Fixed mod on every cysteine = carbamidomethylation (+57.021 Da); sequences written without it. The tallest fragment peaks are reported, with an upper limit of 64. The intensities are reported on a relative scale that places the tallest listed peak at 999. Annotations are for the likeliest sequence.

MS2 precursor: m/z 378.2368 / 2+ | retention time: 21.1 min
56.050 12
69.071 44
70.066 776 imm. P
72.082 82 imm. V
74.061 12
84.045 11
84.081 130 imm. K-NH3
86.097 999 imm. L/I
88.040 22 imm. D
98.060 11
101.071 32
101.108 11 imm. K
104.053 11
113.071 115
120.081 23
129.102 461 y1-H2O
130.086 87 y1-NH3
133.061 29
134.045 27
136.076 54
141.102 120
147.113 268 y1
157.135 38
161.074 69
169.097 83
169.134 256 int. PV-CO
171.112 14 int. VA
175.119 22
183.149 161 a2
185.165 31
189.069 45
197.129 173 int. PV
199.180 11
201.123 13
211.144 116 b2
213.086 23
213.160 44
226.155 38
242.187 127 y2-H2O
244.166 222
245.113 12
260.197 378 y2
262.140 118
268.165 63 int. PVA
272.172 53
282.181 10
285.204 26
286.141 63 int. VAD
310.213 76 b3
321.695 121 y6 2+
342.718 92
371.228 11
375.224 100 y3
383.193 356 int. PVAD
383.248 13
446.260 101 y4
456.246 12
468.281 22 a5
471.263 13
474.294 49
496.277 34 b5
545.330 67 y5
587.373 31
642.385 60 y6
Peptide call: IPVADIK
Reliability: moderate
Other candidates: LPVADIK (very low)
The I/L forms fit the peaks equally well.
Observed mass: 754.459 Da

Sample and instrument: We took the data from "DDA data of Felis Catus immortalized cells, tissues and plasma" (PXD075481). The biological material was derived from Felis catus. Resource study building a PeptideAtlas of the domestic cat proteome from immortalized feline cell lines, several tissues and serum using DDA proteomics. Tissues come from a single healthy cat, acquired as technical replicate runs; the aim is identification coverage, not comparison between groups. Experimental condition: material: brain tissue; health: healthy. Enzymatic digestion was performed using trypsin. The measurements used Q Exactive HF as the mass spectrometer and HCD for fragmentation.